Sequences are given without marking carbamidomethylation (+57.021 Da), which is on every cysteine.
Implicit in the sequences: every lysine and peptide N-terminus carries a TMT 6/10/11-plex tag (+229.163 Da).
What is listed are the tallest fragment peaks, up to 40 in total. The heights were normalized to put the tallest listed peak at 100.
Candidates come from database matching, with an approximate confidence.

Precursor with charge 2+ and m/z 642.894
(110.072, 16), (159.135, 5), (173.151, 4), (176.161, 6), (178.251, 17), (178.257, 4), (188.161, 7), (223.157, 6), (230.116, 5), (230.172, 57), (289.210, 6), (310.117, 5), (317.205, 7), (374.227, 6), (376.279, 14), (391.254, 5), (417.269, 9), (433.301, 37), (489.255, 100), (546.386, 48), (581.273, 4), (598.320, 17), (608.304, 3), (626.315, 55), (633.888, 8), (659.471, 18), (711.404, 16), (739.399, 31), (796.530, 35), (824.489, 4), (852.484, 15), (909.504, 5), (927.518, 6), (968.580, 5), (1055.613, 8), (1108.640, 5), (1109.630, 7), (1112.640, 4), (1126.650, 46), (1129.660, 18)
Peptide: SGDHILGK
Confidence: confident
Mods: only the fixed ones | Formula: C51[13C]8H99N13[15N]2O16 | Theoretical neutral mass: 1283.7603 Da | Bonds covered: 7 of 7 | Taxon: Desulfitobacterium hafniense | Specificity: one end was not made by the enzyme
Peaks accounted for: 489.255 [b3]; 230.172 [tag ion]; 626.315 [b4]; 546.386 [y3]; 433.301 [y2]; 796.530 [y5]; 739.399 [b5]; 659.471 [y4]; 598.320 [a4]; 110.072 [imm(H)]; 711.404 [a5]; 852.484 [b6]; 376.279 [y1]; 633.888 [p-H2O(2+)]; 317.205 [b1]; 289.210 [a1]; 374.227 [b2]; 310.117 [GDH internal]; 909.504 [b7]; 968.580 [y7]; 824.489 [a6]; 608.304 [b4-H2O]

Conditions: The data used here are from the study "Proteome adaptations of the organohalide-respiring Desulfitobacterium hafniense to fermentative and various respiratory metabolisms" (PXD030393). Sample origin: Desulfitobacterium hafniense DCB-2. Cell pellets sonicated, SDS-solubilised, FASP digestion with Lys-C/trypsin, TMT10plex labelling, pooled, OFF-Gel fractionation into 12 fractions; nano RP C18 LC on Orbitrap Fusion Lumos, top-speed DDA with HCD. Recorded for this sample: strain: DCB-2; material: cells; extract: OFF-Gel peptide fraction; fraction: 09. Peptides were produced with trypsin as the protease. Setup: Orbitrap Fusion Lumos, HCD.